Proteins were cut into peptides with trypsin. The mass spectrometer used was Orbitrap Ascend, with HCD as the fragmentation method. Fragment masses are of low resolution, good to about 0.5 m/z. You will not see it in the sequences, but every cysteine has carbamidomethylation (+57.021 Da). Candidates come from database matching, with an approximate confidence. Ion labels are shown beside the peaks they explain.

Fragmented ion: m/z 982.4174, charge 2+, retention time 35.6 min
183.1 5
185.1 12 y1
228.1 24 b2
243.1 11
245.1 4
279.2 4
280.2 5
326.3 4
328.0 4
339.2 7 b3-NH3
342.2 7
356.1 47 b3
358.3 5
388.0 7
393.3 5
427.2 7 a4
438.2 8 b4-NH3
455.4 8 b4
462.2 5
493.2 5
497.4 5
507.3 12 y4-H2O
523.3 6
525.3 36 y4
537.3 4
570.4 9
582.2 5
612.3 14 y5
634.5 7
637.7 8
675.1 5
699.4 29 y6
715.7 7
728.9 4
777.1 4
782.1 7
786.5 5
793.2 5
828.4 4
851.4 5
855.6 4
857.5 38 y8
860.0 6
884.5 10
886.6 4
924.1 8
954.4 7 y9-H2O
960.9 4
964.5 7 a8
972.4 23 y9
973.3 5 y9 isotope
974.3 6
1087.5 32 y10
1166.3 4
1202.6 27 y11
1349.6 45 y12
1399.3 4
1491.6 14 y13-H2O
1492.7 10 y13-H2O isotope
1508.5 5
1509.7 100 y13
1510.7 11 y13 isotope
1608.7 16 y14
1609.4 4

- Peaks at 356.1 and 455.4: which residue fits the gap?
  Gap of 99.3 observed, consistent with residue mass 99.1 for valine (V).

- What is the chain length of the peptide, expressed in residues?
  17 residues in total.

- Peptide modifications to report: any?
  Yep: a heavy SILAC label on R17.

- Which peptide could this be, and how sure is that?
  LNQVCFDDDGTSSPQDR[+10.0083]
Match probability: 0.99

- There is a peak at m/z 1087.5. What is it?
  m/z 1087.5 is identified as y10, representing the last 10 residues (DDGTSSPQDR), charge 1+.

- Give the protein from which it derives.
  Nuclear pore complex protein Nup93 (NUP93, Q8N1F7), residues 418 to 434.

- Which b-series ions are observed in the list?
  b2, b3 and b4.